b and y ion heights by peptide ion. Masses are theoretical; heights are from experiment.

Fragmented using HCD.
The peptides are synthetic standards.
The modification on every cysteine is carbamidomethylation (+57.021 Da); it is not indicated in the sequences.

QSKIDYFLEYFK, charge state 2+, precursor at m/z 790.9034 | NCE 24
147.113 | 2100 <y1>
216.098 | 1100 <b2>
294.181 | 3999 <y2>
344.193 | 1100 <b3>
457.245 | 3601 <y3>
457.277 | 1600 <b4>
498.263 | 200 <b8(2+)>
562.785 | 900 <b9(2+)>
572.304 | 1000 <b5>
586.287 | 2300 <y4>
644.316 | 700 <b10(2+)>
683.358 | 6401 <y10(2+)>
699.371 | 1600 <y5>
717.851 | 500 <b11(2+)>
726.874 | 2300 <y11(2+)>
735.367 | 400 <b6>
846.440 | 3301 <y6>
882.436 | 300 <b7>
995.520 | 400 <b8>
1009.503 | 5000 <y7>
1124.530 | 10000 <y8>
1237.614 | 6499 <y9>
1287.626 | 900 <b10>
1365.709 | 2300 <y10>
1434.694 | 700 <b11>
1452.741 | 500 <y11>

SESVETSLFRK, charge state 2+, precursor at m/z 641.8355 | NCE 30
147.113 | 700 <y1>
217.082 | 5801 <b2>
303.214 | 900 <y2>
304.114 | 3799 <b3>
376.227 | 100 <y6(2+)>
403.182 | 600 <b4>
440.748 | 1300 <y7(2+)>
450.282 | 1200 <y3>
490.282 | 1100 <y8(2+)>
532.225 | 300 <b5>
533.798 | 6099 <y9(2+)>
563.366 | 1100 <y4>
598.320 | 800 <y10(2+)>
650.398 | 2900 <y5>
751.446 | 6699 <y6>
880.489 | 10000 <y7>
979.557 | 2200 <y8>
1066.589 | 5801 <y9>
1136.558 | 300 <b10>

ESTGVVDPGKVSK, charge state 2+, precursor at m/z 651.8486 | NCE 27
147.113 | 300 <y1>
217.082 | 400 <b2>
234.145 | 1100 <y2>
308.195 | 100 <y6(2+)>
318.130 | 100 <b3>
333.213 | 600 <y3>
375.151 | 800 <b4>
415.243 | 300 <y8(2+)>
461.308 | 100 <y4>
464.777 | 300 <y9(2+)>
474.219 | 1500 <b5>
493.287 | 800 <y10(2+)>
518.330 | 200 <y5>
543.811 | 2900 <y11(2+)>
573.288 | 400 <b6>
587.327 | 1000 <y12(2+)>
615.382 | 10000 <y6>
688.315 | 1300 <b7>
730.409 | 2900 <y7>
829.478 | 5200 <y8>
928.546 | 700 <y9>
970.484 | 100 <b10>
985.568 | 1500 <y10>
1069.552 | 400 <b11>
1086.615 | 600 <y11>
1156.584 | 200 <b12>

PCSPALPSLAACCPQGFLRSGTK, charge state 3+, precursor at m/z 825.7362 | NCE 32
147.113 | 400 <y1>
248.160 | 200 <y2>
258.091 | 6201 <b2>
305.182 | 100 <y3>
345.123 | 4299 <b3>
392.214 | 500 <y4>
433.248 | 100 <y8(2+)>
442.175 | 100 <b4>
513.213 | 1500 <b5>
545.804 | 1200 <y10(2+)>
548.315 | 600 <y5>
625.819 | 500 <y11(2+)>
626.297 | 3601 <b6>
661.399 | 600 <y6>
705.834 | 600 <y12(2+)>
741.353 | 600 <y13(2+)>
776.872 | 800 <y14(2+)>
808.468 | 600 <y7>
810.381 | 600 <b8>
833.414 | 400 <y15(2+)>
865.489 | 1600 <y8>
876.930 | 600 <y16(2+)>
923.466 | 300 <b9>
925.456 | 10000 <y17(2+)>
981.998 | 1801 <y18(2+)>
993.548 | 600 <y9>
994.503 | 400 <b10>
1017.517 | 600 <y19(2+)>
1065.540 | 300 <b11>
1066.043 | 3899 <y20(2+)>
1090.600 | 5200 <y10>
1109.559 | 2600 <y21(2+)>
1189.574 | 600 <y22(2+)>
1225.570 | 200 <b12>
1250.631 | 1600 <y11>
1410.662 | 1500 <y12>
1481.699 | 1400 <y13>
1552.736 | 1200 <y14>
1665.820 | 100 <y15>
1752.852 | 200 <y16>
1849.905 | 1400 <y17>

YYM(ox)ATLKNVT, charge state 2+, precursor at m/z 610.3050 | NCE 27
120.066 | 4500 <y1>
219.134 | 1500 <y2>
327.134 | 5098 <b2>
333.177 | 300 <y3>
444.220 | 900 <b7(2+)>
447.242 | 1500 <y8(2+)>
461.272 | 3101 <y4>
474.169 | 6001 <b3>
501.242 | 4500 <b8(2+)>
528.773 | 2500 <y9(2+)>
545.206 | 1200 <b4>
550.776 | 4199 <b9(2+)>
574.356 | 2100 <y5>
646.254 | 1600 <b5>
675.404 | 3401 <y6>
746.441 | 7402 <y7>
759.338 | 2300 <b6>
887.433 | 2100 <b7>
893.476 | 10000 <y8>
1001.476 | 7700 <b8>
1056.539 | 1000 <y9>
1100.544 | 2800 <b9>

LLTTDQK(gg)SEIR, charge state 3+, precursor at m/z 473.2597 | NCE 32
175.119 | 2400 <y1>
227.175 | 2200 <b2>
288.203 | 4299 <y2>
417.246 | 1801 <y3>
437.741 | 700 <y6(2+)>
495.254 | 1500 <y7(2+)>
504.278 | 10000 <y4>
545.778 | 1700 <y8(2+)>
565.788 | 500 <b9(2+)>
596.302 | 2100 <y9(2+)>
652.844 | 1000 <y10(2+)>
746.416 | 4299 <y5>
874.474 | 2500 <y6>
989.501 | 5498 <y7>
1090.549 | 1400 <y8>

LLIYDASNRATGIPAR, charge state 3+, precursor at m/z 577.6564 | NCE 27
227.175 | 2600 <b2>
340.259 | 400 <b3>
513.314 | 100 <y5>
521.791 | 400 <y10(2+)>
557.310 | 1400 <y11(2+)>
614.823 | 2900 <y12(2+)>
696.355 | 8101 <y13(2+)>
752.897 | 10000 <y14(2+)>
809.439 | 1100 <y15(2+)>

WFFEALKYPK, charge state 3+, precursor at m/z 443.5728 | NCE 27
147.113 | 1400 <y1>
244.166 | 3899 <y2>
324.708 | 500 <y5(2+)>
334.155 | 700 <b2>
360.226 | 1700 <y6(2+)>
407.229 | 3101 <y3>
424.747 | 1200 <y7(2+)>
498.282 | 6499 <y8(2+)>
535.324 | 2200 <y4>
571.816 | 10000 <y9(2+)>
591.803 | 700 <b9(2+)>
610.266 | 100 <b4>
648.408 | 1600 <y5>
719.445 | 3101 <y6>
848.488 | 3201 <y7>
995.556 | 600 <y8>

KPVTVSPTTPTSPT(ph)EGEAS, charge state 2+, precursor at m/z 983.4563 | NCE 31
177.087 | 500 <y2>
226.155 | 400 <b2>
325.223 | 1200 <b3>
426.271 | 700 <b4>
492.194 | 300 <y5>
525.340 | 3301 <b5>
612.372 | 3899 <b6>
770.260 | 2400 <y7>
810.472 | 1500 <b8>
857.292 | 700 <y8>
911.520 | 10000 <b9>
1008.572 | 500 <b10>
1055.393 | 2100 <y10>
1109.620 | 3000 <b11>
1196.652 | 8701 <b12>
1293.705 | 300 <b13>
1354.541 | 400 <y13>

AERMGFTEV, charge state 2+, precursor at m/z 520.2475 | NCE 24
118.086 | 4700 <y1>
201.087 | 600 <b2>
247.129 | 1500 <y2>
346.663 | 100 <b6(2+)>
348.177 | 1100 <y3>
357.188 | 900 <b3>
397.187 | 1300 <b7(2+)>
461.708 | 4700 <b8(2+)>
488.229 | 600 <b4>
545.250 | 800 <b5>
683.307 | 300 <y6>
692.318 | 4299 <b6>
793.366 | 7500 <b7>
839.408 | 700 <y7>
922.409 | 10000 <b8>
968.451 | 200 <y8>